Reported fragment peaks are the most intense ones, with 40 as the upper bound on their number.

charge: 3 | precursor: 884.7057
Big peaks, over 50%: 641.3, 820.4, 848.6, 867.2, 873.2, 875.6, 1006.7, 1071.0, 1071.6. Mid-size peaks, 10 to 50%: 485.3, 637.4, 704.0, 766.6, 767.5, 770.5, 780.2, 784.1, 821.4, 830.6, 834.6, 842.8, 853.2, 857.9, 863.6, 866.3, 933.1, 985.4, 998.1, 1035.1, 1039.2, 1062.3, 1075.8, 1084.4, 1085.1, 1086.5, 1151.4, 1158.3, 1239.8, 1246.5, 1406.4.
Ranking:
#1 FGFC[Carbamidomethyl]PM[Oxidation]AAHEEIC[Carbamidomethyl]TTNEGVM[Oxidation]YR	85%
#2 FGFC[Carbamidomethyl]P[Oxidation]MAAHEEIC[Carbamidomethyl]TTNEGVM[Oxidation]YR	15%
Modifications: carbamidomethylation on C4, oxidation on M6, carbamidomethylation on C13 and oxidation on M20
Matched intensity: 44%
Bond coverage: 11 of 21
Protein match: Fibronectin (FN1, P02751)
Protein positions: 458-479
Stretches of unproven order: F1-F3, P5-I12, T15-N16
Fragment annotation for the first candidate: 485.3 y3 | 641.3 y5 | 704.0 b12++ | 770.5 y6 | 784.1 b13++ | 834.6 b14++ | 866.3 y7-H2O | 933.1 b16-H2O++ | 985.4 y8 | 1006.7 b17++ | 1035.1 b18++ | 1071.0 y18++ | 1084.4 b19++ | 1086.5 y9 | 1151.4 y19++ | 1158.3 b20++ | 1239.8 b21++ | 1246.5 y10 | 1406.4 b12

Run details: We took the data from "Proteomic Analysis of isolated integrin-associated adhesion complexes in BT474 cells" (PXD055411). In terms of species, the sample is from Homo sapiens. The sample: strain: BT474; material: isolated integrin-associated adhesion complexes. Spectra from LTQ FT. Fragment m/z values are accurate only to about 0.5.